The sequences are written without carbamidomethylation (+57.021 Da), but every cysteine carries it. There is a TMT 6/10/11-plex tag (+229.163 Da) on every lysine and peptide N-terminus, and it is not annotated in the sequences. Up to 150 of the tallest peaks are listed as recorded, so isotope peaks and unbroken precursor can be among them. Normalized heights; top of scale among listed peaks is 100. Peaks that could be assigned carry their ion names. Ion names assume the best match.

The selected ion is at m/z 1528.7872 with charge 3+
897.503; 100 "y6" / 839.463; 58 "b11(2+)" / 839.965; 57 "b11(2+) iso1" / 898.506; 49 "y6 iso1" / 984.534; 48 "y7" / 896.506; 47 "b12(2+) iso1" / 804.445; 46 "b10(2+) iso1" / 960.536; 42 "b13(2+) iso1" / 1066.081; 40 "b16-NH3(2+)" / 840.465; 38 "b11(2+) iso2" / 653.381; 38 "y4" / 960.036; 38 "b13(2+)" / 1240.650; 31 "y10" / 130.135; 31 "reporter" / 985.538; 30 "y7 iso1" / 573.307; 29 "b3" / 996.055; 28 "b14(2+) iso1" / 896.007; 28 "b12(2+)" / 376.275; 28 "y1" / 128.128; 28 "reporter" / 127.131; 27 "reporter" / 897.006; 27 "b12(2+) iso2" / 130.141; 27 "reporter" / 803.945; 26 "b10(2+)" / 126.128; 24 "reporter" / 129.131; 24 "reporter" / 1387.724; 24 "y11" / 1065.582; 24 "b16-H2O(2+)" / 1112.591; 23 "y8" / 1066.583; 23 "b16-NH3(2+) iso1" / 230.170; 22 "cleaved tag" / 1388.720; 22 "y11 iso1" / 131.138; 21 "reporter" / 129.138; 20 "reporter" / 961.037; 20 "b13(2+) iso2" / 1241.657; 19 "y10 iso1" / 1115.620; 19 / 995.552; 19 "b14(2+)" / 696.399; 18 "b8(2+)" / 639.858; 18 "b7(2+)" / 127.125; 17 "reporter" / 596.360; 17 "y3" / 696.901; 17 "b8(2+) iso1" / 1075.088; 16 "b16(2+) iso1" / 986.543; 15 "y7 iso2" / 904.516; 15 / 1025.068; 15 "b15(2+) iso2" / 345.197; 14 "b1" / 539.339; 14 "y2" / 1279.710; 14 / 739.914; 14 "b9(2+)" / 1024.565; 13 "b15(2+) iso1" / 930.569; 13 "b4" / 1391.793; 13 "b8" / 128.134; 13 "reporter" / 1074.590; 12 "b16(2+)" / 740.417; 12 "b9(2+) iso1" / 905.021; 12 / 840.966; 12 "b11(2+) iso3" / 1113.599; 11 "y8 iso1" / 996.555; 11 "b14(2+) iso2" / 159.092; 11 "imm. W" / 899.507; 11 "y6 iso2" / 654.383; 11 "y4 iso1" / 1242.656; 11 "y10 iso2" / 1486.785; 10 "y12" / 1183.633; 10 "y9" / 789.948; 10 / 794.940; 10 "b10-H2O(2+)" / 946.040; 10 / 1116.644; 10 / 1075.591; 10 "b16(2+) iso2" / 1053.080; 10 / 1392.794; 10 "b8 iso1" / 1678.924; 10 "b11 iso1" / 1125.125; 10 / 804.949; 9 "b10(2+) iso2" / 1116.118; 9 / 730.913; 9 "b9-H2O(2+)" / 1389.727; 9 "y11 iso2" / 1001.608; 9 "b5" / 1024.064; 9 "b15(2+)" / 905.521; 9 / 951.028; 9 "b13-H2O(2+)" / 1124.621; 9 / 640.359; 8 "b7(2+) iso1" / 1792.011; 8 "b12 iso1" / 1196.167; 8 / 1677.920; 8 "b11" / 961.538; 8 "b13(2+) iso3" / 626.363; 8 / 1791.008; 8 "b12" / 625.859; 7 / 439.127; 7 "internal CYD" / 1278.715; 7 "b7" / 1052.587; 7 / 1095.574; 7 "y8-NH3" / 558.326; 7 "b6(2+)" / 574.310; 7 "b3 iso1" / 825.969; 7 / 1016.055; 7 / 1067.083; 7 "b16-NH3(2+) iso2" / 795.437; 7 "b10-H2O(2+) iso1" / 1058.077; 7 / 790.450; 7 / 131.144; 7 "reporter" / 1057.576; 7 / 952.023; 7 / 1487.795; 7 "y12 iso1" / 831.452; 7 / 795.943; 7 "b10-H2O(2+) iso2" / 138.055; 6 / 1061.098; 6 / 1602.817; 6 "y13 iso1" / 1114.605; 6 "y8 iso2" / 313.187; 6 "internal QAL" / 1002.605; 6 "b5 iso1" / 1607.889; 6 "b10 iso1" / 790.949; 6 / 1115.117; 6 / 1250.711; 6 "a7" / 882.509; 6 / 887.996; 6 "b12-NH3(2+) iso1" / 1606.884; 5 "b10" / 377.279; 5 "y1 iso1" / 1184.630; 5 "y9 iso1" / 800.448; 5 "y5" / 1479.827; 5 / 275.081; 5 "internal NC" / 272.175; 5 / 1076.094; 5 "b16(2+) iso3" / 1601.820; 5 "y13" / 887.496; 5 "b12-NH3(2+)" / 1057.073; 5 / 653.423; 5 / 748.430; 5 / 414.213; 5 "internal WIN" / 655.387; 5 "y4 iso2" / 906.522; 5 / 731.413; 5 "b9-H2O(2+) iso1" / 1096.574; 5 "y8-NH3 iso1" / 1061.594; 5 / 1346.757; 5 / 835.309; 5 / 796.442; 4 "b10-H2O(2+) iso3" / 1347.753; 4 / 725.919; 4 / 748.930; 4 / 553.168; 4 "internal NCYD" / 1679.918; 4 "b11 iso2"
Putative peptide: DLDKANYLSQALQAGTVWINCYDVFGAQSPFGGYK (prob. 0.99)
Modified residues: only the fixed ones; Formula: C201[13C]12H318N47[15N]3O60S; Calculated mass: 4583.3404 Da; Matched intensity: 86%; Bonds covered: 28 of 34; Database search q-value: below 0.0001; Source protein: Aldehyde dehydrogenase, mitochondrial (Aldh2, P47738); Residues: 454-488

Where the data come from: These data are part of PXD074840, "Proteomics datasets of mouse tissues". The sample was prepared from Mus musculus. Tissue lysis in RIPA, acetone precipitation, trypsin digestion, TMT11plex labelling, ZIC-HILIC glycopeptide enrichment; Vanquish Neo nanoLC, Orbitrap Exploris 240, DDA stepped HCD. Sample details: strain: C57BL/6N; sex: male and female mixed in TMT set. enzyme=trypsin. Run on Orbitrap Exploris 240, fragmented with HCD.